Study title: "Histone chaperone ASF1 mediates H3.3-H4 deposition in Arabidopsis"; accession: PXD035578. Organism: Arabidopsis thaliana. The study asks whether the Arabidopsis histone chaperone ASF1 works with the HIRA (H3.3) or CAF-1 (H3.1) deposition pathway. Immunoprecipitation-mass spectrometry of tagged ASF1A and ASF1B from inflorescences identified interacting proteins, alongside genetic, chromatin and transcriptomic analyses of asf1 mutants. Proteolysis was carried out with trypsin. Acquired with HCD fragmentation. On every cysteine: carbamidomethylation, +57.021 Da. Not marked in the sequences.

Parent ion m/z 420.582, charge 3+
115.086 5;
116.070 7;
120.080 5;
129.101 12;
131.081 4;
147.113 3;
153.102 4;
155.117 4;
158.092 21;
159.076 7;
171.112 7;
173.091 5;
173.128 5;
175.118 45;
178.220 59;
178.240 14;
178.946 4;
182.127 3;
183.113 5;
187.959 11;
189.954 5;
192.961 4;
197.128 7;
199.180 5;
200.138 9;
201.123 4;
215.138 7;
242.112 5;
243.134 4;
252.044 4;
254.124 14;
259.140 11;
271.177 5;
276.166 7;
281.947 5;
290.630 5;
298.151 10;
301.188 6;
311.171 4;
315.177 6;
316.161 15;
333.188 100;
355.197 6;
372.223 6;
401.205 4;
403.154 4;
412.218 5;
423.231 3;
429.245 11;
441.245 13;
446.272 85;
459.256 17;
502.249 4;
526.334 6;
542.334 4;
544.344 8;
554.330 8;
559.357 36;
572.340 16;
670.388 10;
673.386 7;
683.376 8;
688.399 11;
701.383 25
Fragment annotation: 175.118 -> y1 +R | 276.166 -> y2 +T | 333.188 -> y3 +G | 446.272 -> y4 +L | 559.357 -> y5 +I | 688.399 -> y6 +E | 200.138 -> b2 +KA | 301.188 -> b3 +T | 372.223 -> b4 +A | 459.256 -> b5 +S | 572.340 -> b6 +L | 701.383 -> b7 +E | 158.092 -> y1-NH3 | 259.140 -> y2-NH3 | 315.177 -> y3-H2O | 316.161 -> y3-NH3 | 429.245 -> y4-NH3 | 542.334 -> y5-NH3 | 271.177 -> y5-H2O++ | 670.388 -> y6-H2O | 182.127 -> b2-H2O | 183.113 -> b2-NH3 | 355.197 -> b4-NH3 | 441.245 -> b5-H2O | 554.330 -> b6-H2O | 683.376 -> b7-H2O | 544.344 -> a6 | 673.386 -> a7 | 131.081 -> internal AS-CO | 159.076 -> internal AS | 171.112 -> internal LG | 173.091 -> internal AT | 173.128 -> internal SL-CO | 201.123 -> internal SL | 215.138 -> internal LE-CO | 243.134 -> internal LE | 401.205 -> internal ASLE
Likeliest peptide: KATASLEILGTR [99%]
Chemical formula: C54H98N16O18
Theoretical neutral mass: 1258.7245 Da
Explained intensity: 72%
Bonds covered: 10 of 11
Precursor neutral mass: 1258.724 Da